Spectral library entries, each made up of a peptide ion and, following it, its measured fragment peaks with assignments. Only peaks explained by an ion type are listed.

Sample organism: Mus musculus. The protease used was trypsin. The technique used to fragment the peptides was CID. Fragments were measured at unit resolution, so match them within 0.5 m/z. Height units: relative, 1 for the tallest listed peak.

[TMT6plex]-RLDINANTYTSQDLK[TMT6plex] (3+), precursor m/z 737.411
    376.30 [0.25] y1
    377.27 [0.06] y1 M+1
    489.29 [0.37] y2
    490.34 [0.09] y2 M+1
    513.91 [0.15] b7^2
    564.43 [0.21] b8^2
    604.33 [0.32] y3
    605.32 [0.08] y3 M+1
    645.90 [0.40] b9^2
    731.70 [1.00] precursor-H2O^3
    794.95 [0.13] b12-H2O^2
    804.02 [0.28] b12^2
    819.40 [0.30] y5
    820.34 [0.15] y5 M+1
    861.70 [0.69] b13^2
    920.36 [0.28] y6
    921.32 [0.16] y6 M+1
Confidence in the match: 99%

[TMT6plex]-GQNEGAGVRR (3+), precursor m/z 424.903
    175.09 [0.26] y1
    308.24 [1.00] y6^2
    329.82 [0.09] y9^3 or b4^2
    331.26 [0.04] y2
    358.26 [0.14] b5^2
    372.55 [0.14] y7^2
    413.32 [0.23] b7-H2O^2 or y3-NH3
    415.22 [0.09] b2
    487.35 [0.11] y4
    529.25 [0.20] b3
    530.43 [0.05] b3 M+1
    550.04 [0.71] b9^2
    558.43 [0.57] y5
    598.31 [0.17] y6-NH3
    599.24 [0.04] y6-NH3 M+1
    615.29 [0.07] y6
    658.24 [0.35] b4
    659.25 [0.09] b4 M+1
    715.32 [0.10] b5
    786.32 [0.02] b6
Confidence in the match: 99%

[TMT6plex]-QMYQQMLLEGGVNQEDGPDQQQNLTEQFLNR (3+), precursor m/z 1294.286
    549.24 [0.40] y4
    677.21 [0.45] y5
    806.30 [0.48] y6
    807.16 [0.29] y6 M+1
    894.67 [1.00] y15^2
    907.12 [0.57] y7
    908.18 [0.87] b5
    909.31 [0.28] b5 M+1
    1020.42 [0.21] y8
    1039.20 [0.20] b6
    1128.52 [0.16] y19-H2O^2
    1134.32 [0.34] y9
    1135.33 [0.36] b7-NH3
    1137.14 [0.26] y19^2
    1152.39 [0.38] b7
    1245.97 [0.16] b20^2
    1265.36 [0.63] b8
    1309.86 [0.26] b21^2
    1394.38 [0.62] b9
    1607.55 [0.54] b12
Confidence in the match: 99%